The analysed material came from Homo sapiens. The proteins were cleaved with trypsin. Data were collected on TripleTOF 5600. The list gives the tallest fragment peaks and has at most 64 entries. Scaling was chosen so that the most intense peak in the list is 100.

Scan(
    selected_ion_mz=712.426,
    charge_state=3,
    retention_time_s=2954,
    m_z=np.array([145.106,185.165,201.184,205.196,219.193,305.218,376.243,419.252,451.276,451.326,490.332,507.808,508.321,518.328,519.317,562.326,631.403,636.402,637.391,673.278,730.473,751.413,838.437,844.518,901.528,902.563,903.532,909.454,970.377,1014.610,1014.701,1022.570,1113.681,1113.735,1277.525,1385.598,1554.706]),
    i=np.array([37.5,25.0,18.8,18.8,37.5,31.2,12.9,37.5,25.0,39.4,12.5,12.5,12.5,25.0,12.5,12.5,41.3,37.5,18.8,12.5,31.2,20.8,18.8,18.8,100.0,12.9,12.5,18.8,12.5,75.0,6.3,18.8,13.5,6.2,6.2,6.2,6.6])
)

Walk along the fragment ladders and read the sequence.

For the precursor at m/z 712.426 in charge state 3+, the neutral mass is 2134.256 Da.

y series | from C-terminus | start H2O + H+ (19.018):
y1 451.326: +432.308 = K(+304.21)
y3 636.402: +185.076 = possibly A + N, or G + Q
y4 751.413: +115.011 = D
y5 838.437: +87.024 = S
y7 1022.570: +184.133 = possibly A + L/I
What remains between the final y ion and the whole peptide (MH+)? 1112.69 = an unassigned stretch

b ions read from the N-terminal end; the starting point is a proton (1.007):
b1 419.252: +418.245 = N with the terminal +304.21
b2 518.328: +99.076 = V
b3 631.403: +113.075 = L/I
b4 730.473: +99.070 = V
b5 844.518: +114.045 = N
b6 901.528: +57.010 = G
b7 1014.610: +113.082 = L/I
b8 1113.681: +99.071 = V

Reading, N- to C-terminus: [iTRAQ8plex]-NVLVNGLV[gap 184.133]SD[gap 185.076]K[iTRAQ8plex] (unresolved stretches are given as masses). L is written for L/I.

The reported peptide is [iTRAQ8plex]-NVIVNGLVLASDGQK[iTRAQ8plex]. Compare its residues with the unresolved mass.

LA accounts for the 184.133 gap (calc. 184.121).
GQ accounts for the 185.076 gap (calc. 185.080).
The peptide's calculated mass is 2134.257 Da.

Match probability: 99%
Marked peaks: 451.326 is y1, 636.402 is y3, 751.413 is y4, 838.437 is y5, 1022.570 is y7, 419.252 is b1, 518.328 is b2, 631.403 is b3, 730.473 is b4, 844.518 is b5, 901.528 is b6, 1014.610 is b7, 1113.681 is b8, 490.332 is a2